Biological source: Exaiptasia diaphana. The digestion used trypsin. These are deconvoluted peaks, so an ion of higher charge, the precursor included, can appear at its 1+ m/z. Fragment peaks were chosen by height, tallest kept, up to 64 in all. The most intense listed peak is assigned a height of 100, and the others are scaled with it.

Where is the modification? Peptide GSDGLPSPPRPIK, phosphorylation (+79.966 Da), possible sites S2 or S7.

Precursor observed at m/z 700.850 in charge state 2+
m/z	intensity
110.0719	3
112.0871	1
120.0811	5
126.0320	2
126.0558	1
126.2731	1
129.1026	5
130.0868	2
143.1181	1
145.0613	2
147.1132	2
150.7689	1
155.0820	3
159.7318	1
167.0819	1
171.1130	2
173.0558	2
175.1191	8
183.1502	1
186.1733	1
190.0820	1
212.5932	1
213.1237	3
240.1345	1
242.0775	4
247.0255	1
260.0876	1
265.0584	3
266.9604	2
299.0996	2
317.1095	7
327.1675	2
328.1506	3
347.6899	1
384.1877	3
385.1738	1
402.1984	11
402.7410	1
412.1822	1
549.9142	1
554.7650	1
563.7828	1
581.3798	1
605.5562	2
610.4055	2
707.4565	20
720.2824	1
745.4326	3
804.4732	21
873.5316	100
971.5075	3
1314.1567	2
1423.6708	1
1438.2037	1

The site is S7, and the peptide is written GSDGLPS(ph)PPRPIK. The assignment to S7 agrees with b2 at 145.0613, b4 at 317.1095 and y8 at 971.5075, while the assignment to S2 does not.

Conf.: almost certain
Peaks accounted for: 112.09 is immonium R-NH3; 129.10 is y1-H2O; 130.09 is y1-NH3; 143.12 is int(GL-CO); 145.06 is b2; 147.11 is y1; 171.11 is int(GL); 173.06 is int(DG); 242.08 is b3-H2O; 260.09 is b3; 265.06 is int(PS(ph)); 299.10 is b4-H2O; 317.11 is b4; 412.18 is b5-H2O; 610.41 is y5; 707.46 is y6; 873.53 is y8-H3PO4; 971.51 is y8